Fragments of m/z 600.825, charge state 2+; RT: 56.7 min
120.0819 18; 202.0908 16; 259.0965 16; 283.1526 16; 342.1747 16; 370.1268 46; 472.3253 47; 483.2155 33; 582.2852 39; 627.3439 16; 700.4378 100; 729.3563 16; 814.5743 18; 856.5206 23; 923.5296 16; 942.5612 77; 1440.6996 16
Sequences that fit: {"EEELVELLAR": "strong"}
Modified residues: none
Share of listed intensity explained: 68%
Bond coverage: 3 of 9
Organism: Mus musculus
Neutral mass: 1199.635 Da
Fragment assignments: 259.0965 (b_2); 370.1268 (b_3-18); 472.3253 (y_4); 483.2155 (b_4-18); 582.2852 (b_5-18); 700.4378 (y_6); 942.5612 (y_8)

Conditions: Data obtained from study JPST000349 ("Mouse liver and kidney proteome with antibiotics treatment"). Sample species: Mus musculus. Protein cleavage by trypsin. Mass spectrometer: TripleTOF 5600.